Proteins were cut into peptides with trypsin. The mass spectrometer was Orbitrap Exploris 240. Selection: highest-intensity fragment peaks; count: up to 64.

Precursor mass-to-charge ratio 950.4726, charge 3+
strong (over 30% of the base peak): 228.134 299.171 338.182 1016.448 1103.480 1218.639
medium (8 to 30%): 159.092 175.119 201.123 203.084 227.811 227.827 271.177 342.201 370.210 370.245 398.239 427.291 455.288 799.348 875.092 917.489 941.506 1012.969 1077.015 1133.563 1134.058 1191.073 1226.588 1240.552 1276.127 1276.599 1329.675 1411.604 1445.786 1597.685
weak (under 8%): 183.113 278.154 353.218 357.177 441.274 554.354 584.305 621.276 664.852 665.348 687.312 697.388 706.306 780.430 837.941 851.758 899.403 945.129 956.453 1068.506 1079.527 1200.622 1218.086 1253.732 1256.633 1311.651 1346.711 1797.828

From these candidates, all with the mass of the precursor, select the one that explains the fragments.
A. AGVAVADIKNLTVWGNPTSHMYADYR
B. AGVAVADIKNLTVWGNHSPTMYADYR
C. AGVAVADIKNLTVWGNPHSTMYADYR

B fits best. Matching the b and y ions to the spectrum gives 23 for A, 25 for B and 23 for C.

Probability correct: 0.99
Fragment annotation:
- 159.092: imm. W
- 175.119: y1
- 183.113: int(TV-H2O)
- 201.123: int(TV)
- 228.134: b3
- 271.177: a4
- 299.171: b4
- 338.182: y2
- 357.177: int(AVAD)
- 370.245: a5
- 398.239: b5
- 584.305: b7
- 687.312: y5
- 697.388: b8
- 706.306: y12^2
- 799.348: y13^2
- 899.403: y15^2
- 917.489: b18^2
- 1012.969: y17^2
- 1016.448: y8
- 1068.506: y18-NH3^2
- 1077.015: y18^2
- 1103.480: y9
- 1133.563: y19^2
- 1134.058: y19^2 13C
- 1191.073: y20^2
- 1218.086: y21-NH3^2
- 1226.588: y21^2
- 1240.552: y10
- 1256.633: b24^2
- 1276.127: y22^2
- 1311.651: y23^2
- 1411.604: y12
- 1597.685: y13